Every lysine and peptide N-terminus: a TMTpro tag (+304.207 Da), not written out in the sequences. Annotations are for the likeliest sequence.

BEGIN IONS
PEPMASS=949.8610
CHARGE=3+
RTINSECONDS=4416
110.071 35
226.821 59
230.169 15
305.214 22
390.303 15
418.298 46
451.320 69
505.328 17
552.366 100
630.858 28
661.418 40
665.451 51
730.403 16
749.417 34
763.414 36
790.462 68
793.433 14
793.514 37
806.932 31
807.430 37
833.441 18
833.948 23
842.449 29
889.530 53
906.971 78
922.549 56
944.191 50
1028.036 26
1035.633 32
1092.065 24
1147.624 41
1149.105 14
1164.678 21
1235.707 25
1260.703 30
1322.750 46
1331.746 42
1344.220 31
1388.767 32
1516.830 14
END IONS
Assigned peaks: 110.07: immonium H, 305.21: cleaved tag, 390.30: a1, 418.30: b1, 451.32: y1, 505.33: b2, 552.37: y2, 661.42: b4, 665.45: y3, 730.40: y10^2, 763.41: b13^2, 790.46: b5, 793.51: y4, 806.93: b14^2, 807.43: b14^2 M+1, 833.44: b15-18^2, 833.95: b15-18^2 M+1, 842.45: b15^2, 889.53: b6, 906.97: b16^2, 922.55: y5, 944.19: parent-17^3, 1028.04: b18^2, 1035.63: y6, 1092.07: b19^2, 1147.62: b9, 1164.68: y7, 1235.71: y8, 1260.70: b10, 1322.75: y9, 1331.75: b11, 1388.77: b12, 1516.83: y11
Best match: LSGVEVSGNLAGHSAEIEQLTK
ID confidence: 0.99
Modified residues: only the fixed ones
Chemical formula: C111[13C]14H209N29[15N]4O41
Bond coverage: 18 of 21
Measured neutral mass: 2846.561 Da

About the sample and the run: Digestion was done with trypsin. Instrument | Orbitrap Fusion Lumos.